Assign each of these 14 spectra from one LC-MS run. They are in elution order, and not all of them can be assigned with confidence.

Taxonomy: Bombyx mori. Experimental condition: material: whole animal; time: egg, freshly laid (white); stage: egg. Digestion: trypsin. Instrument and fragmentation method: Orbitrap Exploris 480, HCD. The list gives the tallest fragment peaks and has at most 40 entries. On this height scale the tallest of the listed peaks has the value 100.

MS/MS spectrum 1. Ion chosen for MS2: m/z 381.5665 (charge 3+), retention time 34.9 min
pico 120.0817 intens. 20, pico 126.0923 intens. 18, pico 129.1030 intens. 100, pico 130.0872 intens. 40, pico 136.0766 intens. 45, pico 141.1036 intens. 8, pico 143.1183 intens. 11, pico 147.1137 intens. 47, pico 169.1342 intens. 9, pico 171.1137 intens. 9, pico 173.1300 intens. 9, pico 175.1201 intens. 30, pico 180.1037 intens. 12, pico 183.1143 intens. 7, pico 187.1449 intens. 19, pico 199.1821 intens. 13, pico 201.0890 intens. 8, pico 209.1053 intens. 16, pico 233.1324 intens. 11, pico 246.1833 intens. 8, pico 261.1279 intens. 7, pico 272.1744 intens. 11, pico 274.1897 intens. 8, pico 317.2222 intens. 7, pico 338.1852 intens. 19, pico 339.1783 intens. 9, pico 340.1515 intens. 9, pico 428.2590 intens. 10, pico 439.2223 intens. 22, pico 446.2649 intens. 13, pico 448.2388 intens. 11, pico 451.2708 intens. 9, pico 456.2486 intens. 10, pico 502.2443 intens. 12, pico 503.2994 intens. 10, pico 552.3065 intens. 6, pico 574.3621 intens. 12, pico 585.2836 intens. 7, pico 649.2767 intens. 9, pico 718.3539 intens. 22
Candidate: (ac)-KGEVIKEAVK (fairly confident, 85%)
Peak identities:
- y1-H2O, 129.1030
- y1-NH3, 130.0872
- a1, 143.1183
- y1, 147.1137
- b1, 171.1137
- y2, 246.1833
- y3, 317.2222
- b3-NH3, 340.1515
- y4-H2O, 428.2590
- b4-NH3, 439.2223
- y4, 446.2649
- b4, 456.2486
- b5-NH3, 552.3065
- y5, 574.3621

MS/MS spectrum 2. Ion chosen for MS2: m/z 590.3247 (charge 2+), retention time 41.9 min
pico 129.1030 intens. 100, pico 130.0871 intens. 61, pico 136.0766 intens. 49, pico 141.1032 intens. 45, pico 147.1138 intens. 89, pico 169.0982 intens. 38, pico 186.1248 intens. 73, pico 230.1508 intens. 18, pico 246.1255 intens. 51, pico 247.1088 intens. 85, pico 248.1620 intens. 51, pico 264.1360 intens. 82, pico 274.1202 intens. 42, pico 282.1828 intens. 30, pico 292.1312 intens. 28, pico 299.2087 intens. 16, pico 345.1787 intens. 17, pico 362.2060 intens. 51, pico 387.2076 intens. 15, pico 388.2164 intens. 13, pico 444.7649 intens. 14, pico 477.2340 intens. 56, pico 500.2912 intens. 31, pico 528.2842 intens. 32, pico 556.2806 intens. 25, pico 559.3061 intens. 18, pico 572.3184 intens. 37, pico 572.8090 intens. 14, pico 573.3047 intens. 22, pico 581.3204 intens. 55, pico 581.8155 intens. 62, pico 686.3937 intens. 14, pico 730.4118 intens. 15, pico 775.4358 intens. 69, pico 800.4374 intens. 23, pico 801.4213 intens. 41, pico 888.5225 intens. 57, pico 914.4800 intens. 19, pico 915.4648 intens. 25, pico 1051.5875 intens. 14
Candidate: QYLK(cam)LDNTK (leaning, 75%)
Peak identities:
- y1-H2O, 129.1030
- y1-NH3, 130.0871
- imm Y, 136.0766
- y1, 147.1138
- y2-H2O, 230.1508
- y2, 248.1620
- a2, 264.1360
- b2-H2O, 274.1202
- b2, 292.1312
- int. LK(cam), 299.2087
- y3-NH3, 345.1787
- y3, 362.2060
- b3-H2O, 387.2076
- y7++, 444.7649
- y4, 477.2340
- int. K(cam)LDN, 528.2842
- b4-H2O, 572.3184
- b4-NH3, 573.3047
- prec-H2O++, 581.3204
- prec-NH3++, 581.8155
- b5-NH3, 686.3937
- y6, 775.4358
- b6-H2O, 800.4374
- b6-NH3, 801.4213
- y7, 888.5225
- b7-H2O, 914.4800
- b7-NH3, 915.4648
- y8, 1051.5875

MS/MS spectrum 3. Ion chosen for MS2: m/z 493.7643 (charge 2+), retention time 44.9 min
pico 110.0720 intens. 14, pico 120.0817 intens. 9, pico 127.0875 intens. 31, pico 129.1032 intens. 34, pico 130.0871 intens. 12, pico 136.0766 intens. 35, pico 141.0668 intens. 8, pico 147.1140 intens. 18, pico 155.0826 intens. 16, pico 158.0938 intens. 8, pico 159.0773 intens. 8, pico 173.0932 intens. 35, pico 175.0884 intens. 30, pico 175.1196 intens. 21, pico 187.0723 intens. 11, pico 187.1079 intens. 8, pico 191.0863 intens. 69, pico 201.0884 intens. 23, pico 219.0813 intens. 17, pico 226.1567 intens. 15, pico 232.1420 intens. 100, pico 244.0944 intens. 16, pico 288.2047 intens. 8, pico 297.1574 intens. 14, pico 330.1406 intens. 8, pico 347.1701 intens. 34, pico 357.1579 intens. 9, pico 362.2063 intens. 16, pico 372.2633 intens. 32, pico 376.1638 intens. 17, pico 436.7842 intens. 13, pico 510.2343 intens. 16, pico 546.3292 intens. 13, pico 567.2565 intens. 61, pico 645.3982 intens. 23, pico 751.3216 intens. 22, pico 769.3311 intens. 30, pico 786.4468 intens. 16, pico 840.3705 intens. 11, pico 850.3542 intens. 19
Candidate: none found

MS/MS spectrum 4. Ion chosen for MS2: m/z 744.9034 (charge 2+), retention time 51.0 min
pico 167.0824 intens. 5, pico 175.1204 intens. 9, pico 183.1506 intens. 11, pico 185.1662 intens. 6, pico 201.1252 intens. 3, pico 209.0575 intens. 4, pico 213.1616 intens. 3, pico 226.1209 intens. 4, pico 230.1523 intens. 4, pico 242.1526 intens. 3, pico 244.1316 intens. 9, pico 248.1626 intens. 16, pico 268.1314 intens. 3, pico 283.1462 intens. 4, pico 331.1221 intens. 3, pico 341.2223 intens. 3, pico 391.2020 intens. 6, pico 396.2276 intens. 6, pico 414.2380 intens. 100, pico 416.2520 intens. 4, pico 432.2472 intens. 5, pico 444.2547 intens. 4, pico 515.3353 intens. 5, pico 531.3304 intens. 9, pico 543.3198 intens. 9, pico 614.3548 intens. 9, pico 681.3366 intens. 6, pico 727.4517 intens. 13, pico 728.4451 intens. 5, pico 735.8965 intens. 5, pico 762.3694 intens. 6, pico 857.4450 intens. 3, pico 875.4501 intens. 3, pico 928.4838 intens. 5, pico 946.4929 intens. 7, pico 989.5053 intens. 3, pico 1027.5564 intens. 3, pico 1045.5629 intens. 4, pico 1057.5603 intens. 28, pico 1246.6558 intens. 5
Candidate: KDSLVAISQDP(ox)ATK (leaning, 75%)
Peak identities:
- int. LV-CO, 185.1662
- int. SL, 201.1252
- int. LV, 213.1616
- b2-H2O, 226.1209
- y2-H2O, 230.1523
- b2, 244.1316
- y2, 248.1626
- y4-H2O, 414.2380
- y4, 432.2472
- b5, 543.3198
- b6, 614.3548
- prec-H2O++, 735.8965
- y7, 762.3694
- y8-H2O, 857.4450
- y8, 875.4501
- y9-H2O, 928.4838
- y9, 946.4929
- y10-H2O, 1027.5564
- y10, 1045.5629
- b10, 1057.5603

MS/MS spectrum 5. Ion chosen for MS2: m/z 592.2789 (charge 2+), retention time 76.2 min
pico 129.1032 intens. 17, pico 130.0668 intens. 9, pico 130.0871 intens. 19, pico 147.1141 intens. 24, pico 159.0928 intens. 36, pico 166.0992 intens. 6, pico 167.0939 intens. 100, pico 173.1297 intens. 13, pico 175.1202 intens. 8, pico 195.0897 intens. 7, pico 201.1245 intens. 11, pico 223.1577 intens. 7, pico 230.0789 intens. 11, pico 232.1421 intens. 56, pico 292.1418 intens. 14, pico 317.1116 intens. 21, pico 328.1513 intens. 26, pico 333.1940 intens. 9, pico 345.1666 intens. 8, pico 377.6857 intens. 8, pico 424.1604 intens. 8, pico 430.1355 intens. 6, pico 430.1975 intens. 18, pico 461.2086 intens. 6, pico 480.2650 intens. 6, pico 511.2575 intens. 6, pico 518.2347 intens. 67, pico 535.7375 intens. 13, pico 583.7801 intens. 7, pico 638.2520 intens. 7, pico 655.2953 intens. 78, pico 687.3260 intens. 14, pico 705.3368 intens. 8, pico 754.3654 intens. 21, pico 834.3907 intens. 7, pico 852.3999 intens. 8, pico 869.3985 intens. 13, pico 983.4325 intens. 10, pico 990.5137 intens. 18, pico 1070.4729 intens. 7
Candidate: LSNDVHGNDGR (confident, 99%)
Peak identities:
- int. HG-CO, 167.0939
- a2, 173.1297
- y1, 175.1202
- int. HG, 195.0897
- b2, 201.1245
- int. ND, 230.0789
- y2, 232.1421
- int. SND, 317.1116
- y6++, 328.1513
- y7++, 377.6857
- int. HGND, 424.1604
- b4, 430.1975
- y4, 461.2086
- b5-H2O, 511.2575
- y5, 518.2347
- y10++, 535.7375
- y6, 655.2953
- b7-H2O, 705.3368
- y7, 754.3654
- y8, 869.3985
- y9, 983.4325
- y10, 1070.4729

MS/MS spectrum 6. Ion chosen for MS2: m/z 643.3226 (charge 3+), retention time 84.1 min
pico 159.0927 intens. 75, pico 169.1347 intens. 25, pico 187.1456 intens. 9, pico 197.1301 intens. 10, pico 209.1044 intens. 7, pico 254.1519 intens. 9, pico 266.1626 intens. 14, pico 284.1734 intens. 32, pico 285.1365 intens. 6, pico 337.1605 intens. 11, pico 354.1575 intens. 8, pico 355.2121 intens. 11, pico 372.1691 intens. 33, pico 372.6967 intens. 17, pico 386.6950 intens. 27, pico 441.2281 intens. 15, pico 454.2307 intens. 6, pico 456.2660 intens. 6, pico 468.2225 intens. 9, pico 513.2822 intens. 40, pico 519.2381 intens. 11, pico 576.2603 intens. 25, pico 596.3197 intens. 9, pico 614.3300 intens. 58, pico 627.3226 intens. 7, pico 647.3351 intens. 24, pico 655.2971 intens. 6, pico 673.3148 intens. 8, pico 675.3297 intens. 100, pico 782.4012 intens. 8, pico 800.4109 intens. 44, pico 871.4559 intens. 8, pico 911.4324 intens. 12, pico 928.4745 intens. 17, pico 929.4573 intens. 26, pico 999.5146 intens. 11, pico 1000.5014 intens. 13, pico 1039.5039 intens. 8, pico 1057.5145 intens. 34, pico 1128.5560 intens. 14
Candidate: AYHFGVPVGAEWTGTAHK (confident, 99%)
Peak identities:
- imm W, 159.0927
- int. VP-CO, 169.1347
- int. VP, 197.1301
- int. AH, 209.1044
- int. GVP, 254.1519
- y2-H2O, 266.1626
- y2, 284.1734
- int. HF, 285.1365
- b3-H2O, 354.1575
- y3, 355.2121
- b3, 372.1691
- b7++, 386.6950
- int. HFGV, 441.2281
- int. PVGAE, 454.2307
- y5, 513.2822
- b4, 519.2381
- b5, 576.2603
- y6-H2O, 596.3197
- y6, 614.3300
- y12++, 627.3226
- a6, 647.3351
- b6, 675.3297
- y7-H2O, 782.4012
- y7, 800.4109
- b8, 871.4559
- b9, 928.4745
- y8, 929.4573
- b10, 999.5146
- y9, 1000.5014
- y10-H2O, 1039.5039
- y10, 1057.5145
- b11, 1128.5560

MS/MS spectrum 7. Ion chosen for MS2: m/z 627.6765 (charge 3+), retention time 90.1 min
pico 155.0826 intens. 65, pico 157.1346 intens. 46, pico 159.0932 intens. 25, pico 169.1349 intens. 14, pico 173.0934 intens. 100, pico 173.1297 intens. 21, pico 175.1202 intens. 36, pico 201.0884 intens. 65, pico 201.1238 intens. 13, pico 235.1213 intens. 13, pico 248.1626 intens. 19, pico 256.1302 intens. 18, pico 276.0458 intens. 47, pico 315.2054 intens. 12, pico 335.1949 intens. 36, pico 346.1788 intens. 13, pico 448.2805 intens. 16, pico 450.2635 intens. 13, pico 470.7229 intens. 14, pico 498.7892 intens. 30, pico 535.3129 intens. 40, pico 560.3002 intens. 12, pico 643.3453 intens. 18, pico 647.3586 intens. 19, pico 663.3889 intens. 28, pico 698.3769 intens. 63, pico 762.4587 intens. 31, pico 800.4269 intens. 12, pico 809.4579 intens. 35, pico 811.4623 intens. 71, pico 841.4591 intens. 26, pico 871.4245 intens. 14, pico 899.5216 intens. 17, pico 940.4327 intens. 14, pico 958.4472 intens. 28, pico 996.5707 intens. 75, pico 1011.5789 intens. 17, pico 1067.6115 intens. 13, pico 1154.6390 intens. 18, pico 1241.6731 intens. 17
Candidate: ALPGTGAASSAPHVELFVR isolated at M+1 (fairly confident, 90%)
Peak identities:
- a2, 157.1346
- y1, 175.1202
- int. PGT, 256.1302
- y7++, 450.2635
- y8++, 498.7892
- y5, 663.3889
- y6, 762.4587
- y7, 899.5216
- y8, 996.5707
- y9, 1067.6115
- y10, 1154.6390
- y11, 1241.6731

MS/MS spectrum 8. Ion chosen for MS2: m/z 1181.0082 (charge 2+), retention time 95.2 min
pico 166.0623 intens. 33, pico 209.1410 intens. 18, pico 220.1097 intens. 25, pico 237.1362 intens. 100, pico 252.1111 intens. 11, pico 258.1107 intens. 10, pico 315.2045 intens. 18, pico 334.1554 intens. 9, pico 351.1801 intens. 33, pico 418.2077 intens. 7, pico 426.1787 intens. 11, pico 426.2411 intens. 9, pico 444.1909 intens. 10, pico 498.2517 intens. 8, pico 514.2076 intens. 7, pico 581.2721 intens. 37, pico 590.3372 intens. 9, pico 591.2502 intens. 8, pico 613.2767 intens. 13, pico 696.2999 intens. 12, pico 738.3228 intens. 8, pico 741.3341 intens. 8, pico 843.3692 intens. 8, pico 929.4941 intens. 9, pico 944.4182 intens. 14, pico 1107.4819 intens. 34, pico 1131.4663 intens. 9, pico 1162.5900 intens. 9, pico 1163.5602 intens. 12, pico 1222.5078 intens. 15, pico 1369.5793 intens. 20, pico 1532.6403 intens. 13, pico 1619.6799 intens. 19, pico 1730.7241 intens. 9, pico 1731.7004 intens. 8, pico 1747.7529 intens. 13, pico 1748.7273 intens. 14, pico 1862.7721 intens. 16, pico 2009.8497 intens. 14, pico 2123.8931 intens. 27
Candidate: VHNFDQSYFDYTFDYNRE isolated at M+1 (confident, 99%)
Peak identities:
- a2, 209.1410
- b2, 237.1362
- int. HN, 252.1111
- b3-NH3, 334.1554
- b3, 351.1801
- y3, 418.2077
- b4, 498.2517
- int. HNFD, 514.2076
- y4, 581.2721
- b5, 613.2767
- y5, 696.2999
- b6, 741.3341
- y6, 843.3692
- y7, 944.4182
- y8, 1107.4819
- y9, 1222.5078
- y10, 1369.5793
- y11, 1532.6403
- y12, 1619.6799
- y13-NH3, 1730.7241
- y14, 1862.7721
- y15, 2009.8497
- y16, 2123.8931

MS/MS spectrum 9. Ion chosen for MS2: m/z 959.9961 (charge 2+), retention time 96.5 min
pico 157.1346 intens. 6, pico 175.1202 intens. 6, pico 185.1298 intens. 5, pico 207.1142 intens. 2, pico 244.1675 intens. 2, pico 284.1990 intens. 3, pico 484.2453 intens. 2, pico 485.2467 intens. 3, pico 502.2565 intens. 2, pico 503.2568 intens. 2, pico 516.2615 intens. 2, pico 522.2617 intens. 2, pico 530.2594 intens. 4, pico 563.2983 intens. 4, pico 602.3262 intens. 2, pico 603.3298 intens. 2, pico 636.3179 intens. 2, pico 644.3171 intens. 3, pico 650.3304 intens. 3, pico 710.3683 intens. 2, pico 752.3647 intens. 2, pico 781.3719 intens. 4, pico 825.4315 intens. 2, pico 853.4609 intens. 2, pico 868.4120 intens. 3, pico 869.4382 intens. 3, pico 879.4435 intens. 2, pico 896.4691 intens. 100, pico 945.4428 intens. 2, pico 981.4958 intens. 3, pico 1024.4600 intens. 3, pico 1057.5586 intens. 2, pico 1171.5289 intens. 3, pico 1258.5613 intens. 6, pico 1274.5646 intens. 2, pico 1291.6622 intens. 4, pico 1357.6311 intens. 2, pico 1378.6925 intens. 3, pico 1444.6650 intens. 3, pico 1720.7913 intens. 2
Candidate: GVLN(deam)GVSPNVITNEEFTK (tentative, 60%)
Peak identities:
- y7, 868.4120
- y8, 981.4958
- y11, 1291.6622
- y12, 1378.6925

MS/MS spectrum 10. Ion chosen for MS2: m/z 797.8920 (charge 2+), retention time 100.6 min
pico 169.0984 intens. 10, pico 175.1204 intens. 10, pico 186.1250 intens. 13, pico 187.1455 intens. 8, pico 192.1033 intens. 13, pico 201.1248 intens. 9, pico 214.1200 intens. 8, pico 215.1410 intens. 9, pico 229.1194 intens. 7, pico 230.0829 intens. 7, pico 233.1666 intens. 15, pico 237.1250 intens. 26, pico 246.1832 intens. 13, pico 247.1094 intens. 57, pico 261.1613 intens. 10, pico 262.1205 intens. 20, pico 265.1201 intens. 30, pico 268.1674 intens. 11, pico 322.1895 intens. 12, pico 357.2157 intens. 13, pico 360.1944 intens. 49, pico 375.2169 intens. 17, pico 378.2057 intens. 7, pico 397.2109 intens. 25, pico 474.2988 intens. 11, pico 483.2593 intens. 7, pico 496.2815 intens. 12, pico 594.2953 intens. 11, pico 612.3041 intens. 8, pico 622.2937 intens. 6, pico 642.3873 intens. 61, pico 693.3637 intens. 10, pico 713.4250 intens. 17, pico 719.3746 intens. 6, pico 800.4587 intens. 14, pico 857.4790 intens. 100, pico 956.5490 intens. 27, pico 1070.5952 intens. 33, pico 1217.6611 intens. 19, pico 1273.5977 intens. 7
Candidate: no peptide assigned

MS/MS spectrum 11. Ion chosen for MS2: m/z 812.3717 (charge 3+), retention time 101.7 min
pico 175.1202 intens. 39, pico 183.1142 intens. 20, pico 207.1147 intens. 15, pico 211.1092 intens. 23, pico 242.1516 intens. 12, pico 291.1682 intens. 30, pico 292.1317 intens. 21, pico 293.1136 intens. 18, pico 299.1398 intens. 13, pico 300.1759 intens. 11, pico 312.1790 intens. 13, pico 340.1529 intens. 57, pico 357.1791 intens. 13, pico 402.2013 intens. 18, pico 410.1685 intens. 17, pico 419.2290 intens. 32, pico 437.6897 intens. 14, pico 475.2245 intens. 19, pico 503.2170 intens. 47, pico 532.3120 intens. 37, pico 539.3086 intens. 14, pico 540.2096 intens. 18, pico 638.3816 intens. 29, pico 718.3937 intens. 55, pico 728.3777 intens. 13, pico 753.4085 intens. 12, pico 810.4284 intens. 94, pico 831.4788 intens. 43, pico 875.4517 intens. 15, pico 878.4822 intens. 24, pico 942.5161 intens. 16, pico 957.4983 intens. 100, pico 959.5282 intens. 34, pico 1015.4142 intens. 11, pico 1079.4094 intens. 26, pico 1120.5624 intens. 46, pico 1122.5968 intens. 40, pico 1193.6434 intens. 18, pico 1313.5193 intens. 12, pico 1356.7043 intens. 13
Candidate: NNK(cam)MNC(cam)MEYAYQLWLQGSK (tentative, 55%); or NNKM(cam)NC(cam)MEYAYQLWLQGSK (doubtful, 10%); or (cam)-NNKMNC(cam)MEYAYQLWLQGSK (doubtful, 10%)
Peak identities, taking the likeliest candidate:
- y3, 291.1682
- y4-NH3, 402.2013
- b6++, 410.1685
- y4, 419.2290
- y5, 532.3120
- b8++, 540.2096
- y6, 718.3937
- y7, 831.4788
- y8-NH3, 942.5161
- y8, 959.5282
- b8, 1079.4094
- y9, 1122.5968
- y10, 1193.6434
- b10, 1313.5193
- y11, 1356.7043

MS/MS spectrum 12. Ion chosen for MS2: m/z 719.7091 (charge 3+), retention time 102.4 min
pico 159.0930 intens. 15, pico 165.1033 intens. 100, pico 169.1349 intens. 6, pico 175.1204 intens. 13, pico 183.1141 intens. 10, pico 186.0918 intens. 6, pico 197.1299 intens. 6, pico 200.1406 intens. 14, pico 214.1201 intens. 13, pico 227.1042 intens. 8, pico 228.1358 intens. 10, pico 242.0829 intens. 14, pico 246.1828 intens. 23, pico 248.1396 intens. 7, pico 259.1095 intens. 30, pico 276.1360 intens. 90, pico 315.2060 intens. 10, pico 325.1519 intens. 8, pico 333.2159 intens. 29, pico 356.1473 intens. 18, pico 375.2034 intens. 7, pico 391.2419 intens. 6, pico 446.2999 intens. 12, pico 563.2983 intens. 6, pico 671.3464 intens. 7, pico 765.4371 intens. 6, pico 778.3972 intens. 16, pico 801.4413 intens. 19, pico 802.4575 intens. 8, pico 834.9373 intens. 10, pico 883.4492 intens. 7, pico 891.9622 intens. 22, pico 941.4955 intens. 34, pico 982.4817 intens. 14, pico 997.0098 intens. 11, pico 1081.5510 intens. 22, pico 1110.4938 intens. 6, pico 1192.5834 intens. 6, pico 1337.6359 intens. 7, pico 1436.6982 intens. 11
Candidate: FQVNLDVQH(cam)FAPEEISVK (tentative, 60%)
Peak identities:
- int. QV-CO, 200.1406
- int. VN, 214.1201
- int. PE, 227.1042
- int. QV, 228.1358
- y2, 246.1828
- a2, 248.1396
- b2-NH3, 259.1095
- b2, 276.1360
- y3-H2O, 315.2060
- y3, 333.2159
- int. PEE, 356.1473
- b3, 375.2034
- y4, 446.2999
- y11++, 671.3464
- y13++, 778.3972
- y7, 801.4413
- y14++, 834.9373
- y15-NH3++, 883.4492
- y15++, 891.9622
- y16++, 941.4955
- b17-H2O++, 997.0098
- b12-NH3, 1436.6982

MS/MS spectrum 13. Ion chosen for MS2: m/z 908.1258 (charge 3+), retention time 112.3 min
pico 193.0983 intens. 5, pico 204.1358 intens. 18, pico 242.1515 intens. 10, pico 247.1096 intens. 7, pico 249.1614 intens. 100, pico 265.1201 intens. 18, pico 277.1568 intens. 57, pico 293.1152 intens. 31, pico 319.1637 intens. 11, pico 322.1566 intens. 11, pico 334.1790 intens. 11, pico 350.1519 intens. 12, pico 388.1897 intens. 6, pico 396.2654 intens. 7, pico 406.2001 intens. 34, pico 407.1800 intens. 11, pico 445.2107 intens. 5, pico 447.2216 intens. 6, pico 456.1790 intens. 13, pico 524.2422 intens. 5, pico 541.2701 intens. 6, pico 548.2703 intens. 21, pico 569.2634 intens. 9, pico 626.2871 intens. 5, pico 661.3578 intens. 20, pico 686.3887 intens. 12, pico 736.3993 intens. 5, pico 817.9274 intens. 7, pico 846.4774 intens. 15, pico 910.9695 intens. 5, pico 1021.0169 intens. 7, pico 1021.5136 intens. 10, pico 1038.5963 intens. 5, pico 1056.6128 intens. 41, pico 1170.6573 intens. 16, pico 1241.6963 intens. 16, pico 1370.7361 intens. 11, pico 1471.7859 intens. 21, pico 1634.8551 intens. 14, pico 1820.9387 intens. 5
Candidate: LYEYLGYWYTEANPLK(cm)LTQNGK (leaning, 70%)
Peak identities:
- y2, 204.1358
- int. YT-H2O, 247.1096
- a2, 249.1614
- int. YT, 265.1201
- b2, 277.1568
- int. YE, 293.1152
- int. YW-CO, 322.1566
- int. YLG, 334.1790
- int. YW, 350.1519
- b3-H2O, 388.1897
- b3, 406.2001
- int. YEY, 456.1790
- a4, 541.2701
- b4, 569.2634
- y13++, 736.3993
- y14++, 817.9274
- y7, 846.4774
- y15++, 910.9695
- y17++, 1021.0169
- y17++ 13C, 1021.5136
- y9-H2O, 1038.5963
- y9, 1056.6128
- y10, 1170.6573
- y11, 1241.6963
- y12, 1370.7361
- y13, 1471.7859
- y14, 1634.8551
- y15, 1820.9387

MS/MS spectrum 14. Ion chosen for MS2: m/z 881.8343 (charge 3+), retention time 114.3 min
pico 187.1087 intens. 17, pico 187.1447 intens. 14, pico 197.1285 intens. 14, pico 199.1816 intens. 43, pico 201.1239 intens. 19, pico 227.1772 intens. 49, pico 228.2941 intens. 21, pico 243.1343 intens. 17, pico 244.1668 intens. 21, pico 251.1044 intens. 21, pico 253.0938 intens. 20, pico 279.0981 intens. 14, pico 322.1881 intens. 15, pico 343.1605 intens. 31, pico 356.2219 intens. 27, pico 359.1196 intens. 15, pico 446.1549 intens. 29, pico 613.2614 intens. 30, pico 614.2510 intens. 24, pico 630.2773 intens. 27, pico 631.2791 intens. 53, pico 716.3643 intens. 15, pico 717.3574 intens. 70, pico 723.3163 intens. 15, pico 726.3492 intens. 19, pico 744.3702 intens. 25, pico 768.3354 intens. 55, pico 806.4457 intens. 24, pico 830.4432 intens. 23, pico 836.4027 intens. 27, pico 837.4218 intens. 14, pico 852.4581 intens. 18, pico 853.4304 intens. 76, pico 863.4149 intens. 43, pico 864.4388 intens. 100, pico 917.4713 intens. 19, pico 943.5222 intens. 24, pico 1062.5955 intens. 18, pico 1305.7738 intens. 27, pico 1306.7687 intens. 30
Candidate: ILEVTQILYSNIQK(cam)LLPTQESR (doubtful, 35%)
Peak identities:
- a2, 199.1816
- b2, 227.1772
- b3, 356.2219
- y6, 717.3574
- y20+++, 806.4457
- y7, 830.4432
- y8, 943.5222